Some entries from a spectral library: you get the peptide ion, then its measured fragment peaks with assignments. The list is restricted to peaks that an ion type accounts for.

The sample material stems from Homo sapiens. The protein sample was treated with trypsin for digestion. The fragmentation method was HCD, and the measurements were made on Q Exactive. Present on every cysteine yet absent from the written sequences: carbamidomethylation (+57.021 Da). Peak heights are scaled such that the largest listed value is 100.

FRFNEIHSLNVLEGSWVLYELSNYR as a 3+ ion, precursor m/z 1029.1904
136.076 / 7.5 (imm Y)
159.092 / 14.5 (imm W)
173.129 / 4.7 (internal SL-CO)
175.119 / 10.3 (y1+)
201.124 / 5.1 (internal SL)
315.168 / 4.9 (internal SLN)
338.182 / 8.4 (y2+)
414.235 / 4.7 (internal SLNV)
452.226 / 10.4 (y3+)
472.741 / 20.7 (b7++)
507.252 / 19.7 (b8-H2O++)
516.258 / 30.6 (b8++)
539.258 / 18.7 (y4+)
563.795 / 13.6 (b9-H2O++)
572.800 / 12.6 (b9++)
620.813 / 7.0 (b10-H2O++)
621.315 / 7.9 (b10-H2O++ isotope)
629.820 / 100.0 (b10++)
652.342 / 26.9 (y5+)
670.352 / 6.2 (b11-H2O++)
670.849 / 6.4 (b11-H2O++ isotope)
679.355 / 70.3 (b11++)
694.331 / 29.0 (b5+)
735.897 / 19.4 (b12++)
779.421 / 7.0 (a6+)
781.385 / 27.1 (y6+)
800.419 / 23.4 (b13++)
807.415 / 35.2 (b6+)
828.929 / 11.0 (b14++)
863.440 / 24.9 (b15-H2O++)
872.446 / 13.9 (b15++)
956.476 / 8.0 (b16-H2O++)
965.484 / 6.5 (b16++)
1006.020 / 5.5 (b17-H2O++)
1015.022 / 8.6 (b17++)
1031.512 / 6.2 (b8+)
1057.533 / 66.9 (y8+)
1071.566 / 5.1 (b18++)
1144.590 / 9.1 (b9+)
1156.602 / 42.7 (y9+)
1258.635 / 6.5 (b10+)
1342.682 / 19.9 (y10+)
1357.700 / 5.9 (b11+)
1429.712 / 11.9 (y11+)
1470.774 / 5.2 (b12+)
1486.734 / 35.1 (y12+)
1599.817 / 5.5 (b13+)
1615.781 / 28.6 (y13+)
1728.861 / 20.1 (y14+)
1941.984 / 5.0 (y16+)
Reliability: 99%

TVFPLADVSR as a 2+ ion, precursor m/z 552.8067
158.093 / 3.9 (y1-NH3+)
173.129 / 74.0 (a2+)
175.119 / 19.8 (y1+)
183.149 / 16.3 (internal PL-CO)
187.108 / 2.1 (internal VS)
201.124 / 48.5 (b2+)
211.144 / 8.9 (internal PL)
245.128 / 8.9 (y2-NH3+)
262.150 / 3.9 (y2+)
282.182 / 3.3 (internal PLA)
348.193 / 3.0 (b3+)
358.214 / 3.0 (internal FPL)
361.219 / 22.8 (y3+)
379.214 / 43.7 (y7++)
397.208 / 6.2 (internal PLAD)
452.749 / 11.0 (y8++)
476.247 / 10.8 (y4+)
547.284 / 39.1 (y5+)
660.368 / 40.1 (y6+)
739.409 / 3.2 (y7-H2O+)
740.397 / 3.1 (y7-NH3+)
757.420 / 100.0 (y7+)
886.480 / 1.9 (y8-H2O+)
904.489 / 40.2 (y8+)
Reliability: 99%